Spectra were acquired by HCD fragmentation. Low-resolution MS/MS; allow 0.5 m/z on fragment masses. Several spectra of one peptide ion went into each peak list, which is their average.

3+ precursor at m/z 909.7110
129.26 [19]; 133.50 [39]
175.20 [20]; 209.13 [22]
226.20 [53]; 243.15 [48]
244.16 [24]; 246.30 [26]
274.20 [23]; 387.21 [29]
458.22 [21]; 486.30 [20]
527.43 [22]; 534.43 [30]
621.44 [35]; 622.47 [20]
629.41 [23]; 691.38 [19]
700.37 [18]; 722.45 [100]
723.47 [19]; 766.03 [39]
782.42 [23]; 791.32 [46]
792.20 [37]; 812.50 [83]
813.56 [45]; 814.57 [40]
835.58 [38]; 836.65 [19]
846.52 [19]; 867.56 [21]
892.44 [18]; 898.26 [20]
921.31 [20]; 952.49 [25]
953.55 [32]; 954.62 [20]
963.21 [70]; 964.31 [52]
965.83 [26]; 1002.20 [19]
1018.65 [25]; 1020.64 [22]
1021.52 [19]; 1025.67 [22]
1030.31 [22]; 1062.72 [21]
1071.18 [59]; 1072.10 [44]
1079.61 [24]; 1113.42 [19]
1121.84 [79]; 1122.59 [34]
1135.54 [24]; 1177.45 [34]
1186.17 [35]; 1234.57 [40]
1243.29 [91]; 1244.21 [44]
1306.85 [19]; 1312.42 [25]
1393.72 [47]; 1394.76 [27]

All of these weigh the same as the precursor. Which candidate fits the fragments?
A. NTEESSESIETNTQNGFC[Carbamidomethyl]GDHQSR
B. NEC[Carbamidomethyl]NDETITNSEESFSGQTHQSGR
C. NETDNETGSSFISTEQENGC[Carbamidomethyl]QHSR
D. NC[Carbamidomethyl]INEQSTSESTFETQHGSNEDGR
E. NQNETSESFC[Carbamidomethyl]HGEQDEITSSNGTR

E, that is, NQNETSESFC[Carbamidomethyl]HGEQDEITSSNGTR. Match counts for b and y ions: 4 for A, 4 for B, 7 for C, 6 for D and 17 for E.

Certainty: 99%
Peak identities: 175.20: y1+, 534.43: y5+, 621.44: y6+, 722.45: y7+, 835.58: y8+, 1079.61: y10+, 1393.72: y13+, 766.03: y14++, 963.21: y17++, 1071.18: y19++, 1121.84: y20++, 1186.17: y21++, 791.32: y21+++, 1243.29: y22++, 243.15: b2+, 486.30: b4+, 1018.65: y18-H2O++, 226.20: b2-NH3+, 458.22: a4+, 723.47: y7+ M+1, 836.65: y8+ M+1, 1394.76: y13+ M+1